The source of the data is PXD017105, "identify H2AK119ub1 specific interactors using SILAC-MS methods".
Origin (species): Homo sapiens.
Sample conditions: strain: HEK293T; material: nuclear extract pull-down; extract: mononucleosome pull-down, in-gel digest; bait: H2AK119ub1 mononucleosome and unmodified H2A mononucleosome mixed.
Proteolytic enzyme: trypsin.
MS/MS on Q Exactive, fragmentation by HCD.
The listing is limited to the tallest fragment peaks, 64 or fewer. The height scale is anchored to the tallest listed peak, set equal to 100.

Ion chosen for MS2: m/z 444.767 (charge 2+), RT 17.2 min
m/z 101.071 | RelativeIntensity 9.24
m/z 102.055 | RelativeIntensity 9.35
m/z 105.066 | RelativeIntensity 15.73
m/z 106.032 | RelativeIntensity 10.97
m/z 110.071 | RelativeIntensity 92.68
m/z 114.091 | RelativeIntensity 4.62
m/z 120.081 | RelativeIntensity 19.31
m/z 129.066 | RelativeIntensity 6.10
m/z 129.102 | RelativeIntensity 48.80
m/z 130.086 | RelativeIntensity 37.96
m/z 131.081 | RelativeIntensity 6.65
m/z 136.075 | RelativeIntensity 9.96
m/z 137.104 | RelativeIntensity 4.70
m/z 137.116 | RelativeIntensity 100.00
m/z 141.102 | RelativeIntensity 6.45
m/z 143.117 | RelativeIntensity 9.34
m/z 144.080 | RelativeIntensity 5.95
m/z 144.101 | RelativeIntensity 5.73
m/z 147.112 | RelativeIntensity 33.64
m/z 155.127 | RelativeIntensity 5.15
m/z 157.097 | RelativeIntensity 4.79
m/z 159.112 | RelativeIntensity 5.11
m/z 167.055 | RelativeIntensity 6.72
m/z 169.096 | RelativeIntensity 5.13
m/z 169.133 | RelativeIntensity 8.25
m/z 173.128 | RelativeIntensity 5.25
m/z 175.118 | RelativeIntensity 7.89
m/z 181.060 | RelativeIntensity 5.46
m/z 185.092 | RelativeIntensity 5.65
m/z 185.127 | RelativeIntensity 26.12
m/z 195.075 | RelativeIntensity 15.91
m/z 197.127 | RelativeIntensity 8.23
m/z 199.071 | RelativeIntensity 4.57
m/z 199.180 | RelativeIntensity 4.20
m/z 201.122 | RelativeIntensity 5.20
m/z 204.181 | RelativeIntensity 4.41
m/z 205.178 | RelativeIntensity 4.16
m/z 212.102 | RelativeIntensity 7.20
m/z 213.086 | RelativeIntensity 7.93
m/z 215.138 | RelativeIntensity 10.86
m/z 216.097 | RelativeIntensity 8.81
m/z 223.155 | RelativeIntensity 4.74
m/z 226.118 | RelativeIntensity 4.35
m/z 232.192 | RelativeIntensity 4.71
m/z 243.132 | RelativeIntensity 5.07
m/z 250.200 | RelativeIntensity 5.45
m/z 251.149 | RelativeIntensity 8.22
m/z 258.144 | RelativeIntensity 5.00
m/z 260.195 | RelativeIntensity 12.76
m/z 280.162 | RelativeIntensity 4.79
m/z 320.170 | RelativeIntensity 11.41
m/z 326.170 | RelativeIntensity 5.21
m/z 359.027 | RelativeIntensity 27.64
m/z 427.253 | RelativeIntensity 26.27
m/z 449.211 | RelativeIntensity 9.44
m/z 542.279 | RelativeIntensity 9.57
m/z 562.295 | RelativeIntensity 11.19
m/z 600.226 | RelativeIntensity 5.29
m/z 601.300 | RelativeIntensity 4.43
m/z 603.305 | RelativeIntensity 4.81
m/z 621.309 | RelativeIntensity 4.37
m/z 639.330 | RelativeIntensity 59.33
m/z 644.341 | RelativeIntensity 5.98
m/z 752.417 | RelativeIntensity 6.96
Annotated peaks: 102.055 -> imm. E, 185.127 -> y1, 232.192 -> b2-18, 250.200 -> b2, 320.170 -> y5^2, 427.253 -> y3, 542.279 -> y4, 639.330 -> y5, 752.417 -> y6
Proposed peptides:
1. K[Label:13C(6)15N(2)]LPDLER[Label:13C(6)15N(4)] (prob. 99%)
Chemical formula: C26[13C]12H67N5[15N]6O12
Calculated monoisotopic mass: 887.5195 Da
Share of listed intensity explained: 19%
Bond coverage: 5 of 6
Residues whose order the peaks leave open: L5-E6